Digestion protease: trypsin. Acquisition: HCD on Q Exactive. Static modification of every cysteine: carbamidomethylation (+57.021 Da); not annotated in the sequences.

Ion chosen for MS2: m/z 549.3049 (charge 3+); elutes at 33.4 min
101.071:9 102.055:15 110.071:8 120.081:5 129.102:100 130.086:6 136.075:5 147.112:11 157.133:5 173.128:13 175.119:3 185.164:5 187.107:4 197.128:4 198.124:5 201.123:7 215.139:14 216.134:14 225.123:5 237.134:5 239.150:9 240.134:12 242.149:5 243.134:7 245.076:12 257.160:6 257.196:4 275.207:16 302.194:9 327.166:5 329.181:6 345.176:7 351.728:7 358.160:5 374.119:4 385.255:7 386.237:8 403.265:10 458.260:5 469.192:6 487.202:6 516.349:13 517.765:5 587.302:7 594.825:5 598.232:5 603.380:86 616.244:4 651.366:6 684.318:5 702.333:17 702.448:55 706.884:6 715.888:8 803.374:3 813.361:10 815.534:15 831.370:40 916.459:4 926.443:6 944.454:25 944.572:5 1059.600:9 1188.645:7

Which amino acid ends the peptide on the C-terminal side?
K, that is, lysine.

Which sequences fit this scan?
SKQ[+0.9840]LEDELVSLQKK 99%

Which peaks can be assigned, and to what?
imm. Q	101.071
imm. E	102.055
y1-H2O	129.102
y1-NH3	130.086
y1	147.112
internal-SL-CO	173.128
internal-VS	187.107
b2-H2O	198.124
internal-SL	201.123
internal-Q[+0.9840]L-CO	215.139
b2	216.134
internal-LQ	242.149
internal-Q[+0.9840]L	243.134
internal-ED	245.076
internal-QK	257.160
y2-H2O	257.196
y2	275.207
y5(2+)	302.194
b3-H2O	327.166
internal-SLQ	329.181
b3	345.176
y6(2+)	351.728
internal-LED	358.160
internal-EDE	374.119
y3-H2O	385.255
y3-NH3	386.237
y3	403.265
b4	458.260
internal-Q[+0.9840]LED	487.202
y4	516.349
b5	587.302
y10(2+)	594.825
y5	603.380
y11(2+)	651.366
b6-H2O	684.318
b6	702.333
y6	702.448
y12-H2O(2+)	706.884
y12(2+)	715.888
a7	803.374
b7-H2O	813.361
y7	815.534
b7	831.370
a8	916.459
b8-H2O	926.443
b8	944.454
y8	944.572
y9	1059.600
y10	1188.645

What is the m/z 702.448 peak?
For m/z 702.448, the assignment is y6: the last 6 residues (VSLQKK), charge 1+.

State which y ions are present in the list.
y1, y2, y3, y4, y5, y6, y7, y8, y9, y10, y11 and y12.

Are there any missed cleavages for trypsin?
2; cleavage was missed after K2 and K13.

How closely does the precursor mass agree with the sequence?
The calculated value is m/z 549.3051, and the resulting error is -0.3 ppm.